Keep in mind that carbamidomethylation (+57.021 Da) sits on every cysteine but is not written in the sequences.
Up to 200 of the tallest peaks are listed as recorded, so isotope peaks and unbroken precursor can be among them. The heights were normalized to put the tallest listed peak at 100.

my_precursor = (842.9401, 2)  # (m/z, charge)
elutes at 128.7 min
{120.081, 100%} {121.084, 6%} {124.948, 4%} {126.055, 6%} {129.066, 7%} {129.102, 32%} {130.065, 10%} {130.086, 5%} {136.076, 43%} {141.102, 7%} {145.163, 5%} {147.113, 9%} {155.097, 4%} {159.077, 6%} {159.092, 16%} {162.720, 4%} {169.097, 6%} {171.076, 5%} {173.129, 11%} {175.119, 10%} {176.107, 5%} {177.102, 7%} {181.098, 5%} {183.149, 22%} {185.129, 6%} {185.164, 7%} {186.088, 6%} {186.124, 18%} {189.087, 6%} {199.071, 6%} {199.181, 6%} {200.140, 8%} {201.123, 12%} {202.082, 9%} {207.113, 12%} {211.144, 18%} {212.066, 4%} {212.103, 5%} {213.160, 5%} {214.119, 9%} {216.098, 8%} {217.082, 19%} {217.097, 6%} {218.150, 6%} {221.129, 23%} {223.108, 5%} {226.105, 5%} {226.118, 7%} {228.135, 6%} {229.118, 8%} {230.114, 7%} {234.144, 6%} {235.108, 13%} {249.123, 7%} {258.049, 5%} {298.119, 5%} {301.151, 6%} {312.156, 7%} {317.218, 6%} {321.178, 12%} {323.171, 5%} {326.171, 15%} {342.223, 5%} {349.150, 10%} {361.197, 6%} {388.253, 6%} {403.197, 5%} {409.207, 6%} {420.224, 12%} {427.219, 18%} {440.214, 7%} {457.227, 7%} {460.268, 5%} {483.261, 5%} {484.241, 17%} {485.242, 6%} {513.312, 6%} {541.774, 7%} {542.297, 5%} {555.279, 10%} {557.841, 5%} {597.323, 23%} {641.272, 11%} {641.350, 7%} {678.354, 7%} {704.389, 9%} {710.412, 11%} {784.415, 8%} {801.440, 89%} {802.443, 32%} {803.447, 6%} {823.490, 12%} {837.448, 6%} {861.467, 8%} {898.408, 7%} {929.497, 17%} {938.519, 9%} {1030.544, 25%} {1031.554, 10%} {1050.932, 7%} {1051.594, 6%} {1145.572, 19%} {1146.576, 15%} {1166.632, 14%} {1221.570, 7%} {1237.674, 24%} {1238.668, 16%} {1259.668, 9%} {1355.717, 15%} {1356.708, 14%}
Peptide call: FSNVADLDIILYSSK
Probability correct: 0.99
Theoretical neutral mass: 1683.8720 Da; Bonds covered: 13 of 14; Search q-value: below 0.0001; Neutral mass: 1683.866 Da
Fragment annotation: 120.081 = imm F, 121.084 = imm F isotope, 129.102 = y1-18, 130.086 = y1-17, 136.076 = imm Y, 147.113 = y1, 207.113 = a2, 217.097 = b2-18, 234.144 = y2, 235.108 = b2, 301.151 = SNV internal, 321.178 = y3, 349.150 = b3, 457.227 = DLDI internal, 484.241 = y4, 485.242 = y4 isotope, 597.323 = y5, 710.412 = y6, 823.490 = y7, 938.519 = y8, 1051.594 = y9, 1166.632 = y10, 1237.674 = y11, 1238.668 = y11 isotope

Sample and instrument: In terms of species, the sample is from Dicentrarchus labrax. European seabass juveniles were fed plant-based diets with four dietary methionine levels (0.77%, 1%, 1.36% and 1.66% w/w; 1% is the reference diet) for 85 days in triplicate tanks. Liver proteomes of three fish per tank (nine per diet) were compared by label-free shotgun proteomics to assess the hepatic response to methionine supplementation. Experimental condition: material: liver; time: 85 days of feeding. Proteolysis: trypsin. The measurements were made on Q Exactive.